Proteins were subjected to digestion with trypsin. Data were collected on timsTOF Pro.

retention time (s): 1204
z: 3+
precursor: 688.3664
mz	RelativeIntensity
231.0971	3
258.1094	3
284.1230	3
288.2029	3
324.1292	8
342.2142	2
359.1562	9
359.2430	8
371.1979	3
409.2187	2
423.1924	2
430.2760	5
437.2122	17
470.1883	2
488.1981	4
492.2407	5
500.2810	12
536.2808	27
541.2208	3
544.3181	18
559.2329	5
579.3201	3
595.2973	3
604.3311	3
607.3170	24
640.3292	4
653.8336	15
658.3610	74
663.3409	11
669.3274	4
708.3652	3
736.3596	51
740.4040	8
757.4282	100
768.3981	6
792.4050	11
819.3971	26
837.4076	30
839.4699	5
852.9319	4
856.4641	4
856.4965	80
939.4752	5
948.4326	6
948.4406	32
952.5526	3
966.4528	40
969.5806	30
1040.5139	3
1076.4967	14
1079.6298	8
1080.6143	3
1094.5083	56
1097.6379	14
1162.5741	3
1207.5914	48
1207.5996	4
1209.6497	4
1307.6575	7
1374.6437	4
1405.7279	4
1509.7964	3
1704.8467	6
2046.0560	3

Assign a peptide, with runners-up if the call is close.
HDAIVAETEQLVVNNAALR 99%

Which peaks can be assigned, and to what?
231.10 (int ET), 258.11 (int EQ), 288.20 (y2), 324.13 (b3), 342.21 (y3-17), 359.16 (int TEQ), 359.24 (y3), 409.22 (a4), 430.28 (y4), 437.21 (b4), 488.20 (int ETEQ), 536.28 (b5), 544.32 (y5), 579.32 (a6), 595.30 (b11-18^2), 607.32 (b6), 653.83 (b12^2), 658.36 (y6), 708.37 (a7), 736.36 (b7), 740.40 (y7-17), 757.43 (y7), 819.40 (b8-18), 837.41 (b8), 839.47 (y8-17), 852.93 (b16^2), 856.50 (y8), 948.44 (b9-18), 952.55 (y9-17), 966.45 (b9), 969.58 (y9), 1076.50 (b10-18), 1080.61 (y10-17), 1094.51 (b10), 1097.64 (y10), 1207.59 (b11), 1209.65 (y11-17), 1405.73 (b13), 1509.80 (y14-18), 1704.85 (b16)

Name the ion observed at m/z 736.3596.
Ion: b7. m/z: 736.3596. Corresponds to the first 7 residues (HDAIVAE), charge 1+.